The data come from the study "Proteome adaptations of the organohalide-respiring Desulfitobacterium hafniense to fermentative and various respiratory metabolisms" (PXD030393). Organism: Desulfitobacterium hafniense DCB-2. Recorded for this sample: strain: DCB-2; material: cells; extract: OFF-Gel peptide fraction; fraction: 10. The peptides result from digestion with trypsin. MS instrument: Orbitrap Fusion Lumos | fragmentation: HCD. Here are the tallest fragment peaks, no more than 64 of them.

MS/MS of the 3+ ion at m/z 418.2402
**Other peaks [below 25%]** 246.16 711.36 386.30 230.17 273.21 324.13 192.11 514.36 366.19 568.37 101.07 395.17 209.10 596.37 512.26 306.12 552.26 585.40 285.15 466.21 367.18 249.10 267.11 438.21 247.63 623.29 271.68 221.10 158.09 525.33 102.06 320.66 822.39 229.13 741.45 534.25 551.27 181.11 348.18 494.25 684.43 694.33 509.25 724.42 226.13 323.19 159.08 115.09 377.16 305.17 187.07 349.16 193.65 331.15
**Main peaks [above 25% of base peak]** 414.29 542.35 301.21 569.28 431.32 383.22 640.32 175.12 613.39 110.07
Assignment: [+229.1629]-ALQAAGEHAR
Assignment confidence: 99%
Could also be: none close
PTMs: a TMT 6/10/11-plex tag on the N-terminus; Formula: C50[13C]4H90N17[15N]O16; Backbone bonds with an ion: 9 of 9; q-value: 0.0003; Organism: Desulfitobacterium hafniense; Measured neutral mass: 1251.699 Da; Peptide ends: one end was not made by the enzyme; Residues the ladder does not order: none
Peak identities:
- 101.07: imm. Q
- 102.06: imm. E
- 110.07: imm. H
- 158.09: y1-17
- 159.08: int. GE-28
- 175.12: y1
- 181.11: int. HA-28
- 187.07: int. GE
- 192.11: y3(2+)
- 209.10: int. HA
- 229.13: y2-17
- 230.17: whole tag
- 246.16: y2
- 247.63: y4-18(2+)
- 249.10: int. EH-18
- 267.11: int. EH
- 273.21: a1
- 285.15: y5(2+)
- 301.21: b1
- 306.12: int. GEH-18
- 320.66: y6(2+)
- 324.13: int. GEH
- 366.19: y3-17
- 383.22: y3
- 386.30: a2
- 395.17: int. AGEH
- 414.29: b2
- 494.25: y4-18
- 512.26: y4
- 514.36: a3
- 525.33: b3-17
- 542.35: b3
- 551.27: y5-18
- 552.26: y5-17
- 569.28: y5
- 585.40: a4
- 596.37: b4-17
- 613.39: b4
- 623.29: y6-17
- 640.32: y6
- 684.43: b5
- 694.33: y7-17
- 711.36: y7
- 724.42: b6-17
- 741.45: b6
- 822.39: y8-17